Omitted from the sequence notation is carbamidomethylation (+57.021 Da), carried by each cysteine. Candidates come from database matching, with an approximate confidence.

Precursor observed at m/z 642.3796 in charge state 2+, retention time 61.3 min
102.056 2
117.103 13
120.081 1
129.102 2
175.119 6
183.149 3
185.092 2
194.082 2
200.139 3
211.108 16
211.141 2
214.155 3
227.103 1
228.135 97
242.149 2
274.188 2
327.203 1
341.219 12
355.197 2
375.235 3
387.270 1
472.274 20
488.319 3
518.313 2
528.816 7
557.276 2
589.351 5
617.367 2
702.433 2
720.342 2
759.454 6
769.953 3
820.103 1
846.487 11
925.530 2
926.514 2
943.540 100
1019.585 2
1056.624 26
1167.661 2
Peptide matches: {"VQLPSGLAMIVR": "99%"}
Modified residues: none
Elemental formula: C57H102N16O15S
Monoisotopic mass: 1282.7431 Da
Error: +1.2 ppm
From protein: RNA chaperone ProQ (proQ, Q7N3N2)
Location: 222-233
Measured neutral mass: 1282.745 Da
Order not shown by the fragments: V1-Q2
Assigned peaks: y1 175.12 | internal LP-CO 183.15 | internal PS 185.09 | a2 200.14 | b2-NH3 211.11 | internal LP 211.14 | internal QL-CO 214.16 | b2 228.14 | internal QL 242.15 | y2 274.19 | b3 341.22 | internal LPSG 355.20 | y3 387.27 | y9^2 472.27 | y4 518.31 | y10^2 528.82 | internal PSGLAM 557.28 | y5 589.35 | y6 702.43 | y7 759.45 | y8 846.49 | y9-H2O 925.53 | y9-NH3 926.51 | y9 943.54 | y10 1056.62 | y11-NH3 1167.66

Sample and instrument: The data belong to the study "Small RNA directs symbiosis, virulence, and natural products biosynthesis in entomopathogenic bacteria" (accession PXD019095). Derived from Photorhabdus laumondii. The peptides come from proteins digested with trypsin. The mass spectrometer used for acquisition was Q Exactive.